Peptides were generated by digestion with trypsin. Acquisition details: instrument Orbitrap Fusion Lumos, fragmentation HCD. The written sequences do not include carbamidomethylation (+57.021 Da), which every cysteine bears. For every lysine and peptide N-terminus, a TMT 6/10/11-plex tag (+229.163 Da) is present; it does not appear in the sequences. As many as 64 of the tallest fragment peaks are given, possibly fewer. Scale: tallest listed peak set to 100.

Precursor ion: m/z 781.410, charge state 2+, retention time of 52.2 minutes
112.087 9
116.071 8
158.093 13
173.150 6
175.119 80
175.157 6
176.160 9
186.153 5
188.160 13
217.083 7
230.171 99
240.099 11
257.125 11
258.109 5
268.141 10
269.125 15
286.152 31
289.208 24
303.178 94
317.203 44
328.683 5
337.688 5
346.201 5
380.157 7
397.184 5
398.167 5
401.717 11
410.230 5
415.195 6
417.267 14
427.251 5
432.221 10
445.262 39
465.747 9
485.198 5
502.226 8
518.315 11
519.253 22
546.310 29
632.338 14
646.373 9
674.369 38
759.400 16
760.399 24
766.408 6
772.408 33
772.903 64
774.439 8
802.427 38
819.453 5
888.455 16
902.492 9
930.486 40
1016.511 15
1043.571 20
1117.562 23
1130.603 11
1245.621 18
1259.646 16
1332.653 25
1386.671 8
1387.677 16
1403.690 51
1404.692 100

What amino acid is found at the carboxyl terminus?
R = arginine.

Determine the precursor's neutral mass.
Using (m/z − 1.00728) × 2, the mass is 1560.805 Da.

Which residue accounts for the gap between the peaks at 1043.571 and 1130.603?
Gap 87.032: serine (S), residue mass 87.032.

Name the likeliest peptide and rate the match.
- SQTQQQLSEQR - 99%

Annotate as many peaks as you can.
112.087 is imm. R-NH3; 158.093 is y1-NH3; 175.119 is y1; 217.083 is internal SE; 230.171 is intact tag; 240.099 is internal EQ-H2O; 257.125 is internal QQ; 258.109 is internal EQ; 286.152 is y2-NH3; 289.208 is a1; 303.178 is y2; 317.203 is b1; 415.195 is y3-NH3; 417.267 is a2; 427.251 is b2-H2O; 432.221 is y3; 445.262 is b2; 502.226 is y4-NH3; 518.315 is a3; 519.253 is y4; 546.310 is b3; 632.338 is y5; 646.373 is a4; 674.369 is b4; 760.399 is y6; 772.408 is precursor-H2O(2+); 772.903 is precursor-NH3(2+); 774.439 is a5; 802.427 is b5; 888.455 is y7; 902.492 is a6; 930.486 is b6; 1016.511 is y8; 1043.571 is b7; 1117.562 is y9; 1130.603 is b8; 1245.621 is y10; 1259.646 is b9

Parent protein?
Uncharacterized protein (Synpcc7942_2006, Q31LN3), residues 159 to 169.

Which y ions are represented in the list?
y1, y2, y3, y4, y5, y6, y7, y8, y9 and y10.

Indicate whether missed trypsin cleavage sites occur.
Missed sites: 0.

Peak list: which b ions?
b1, b2, b3, b4, b5, b6, b7, b8 and b9.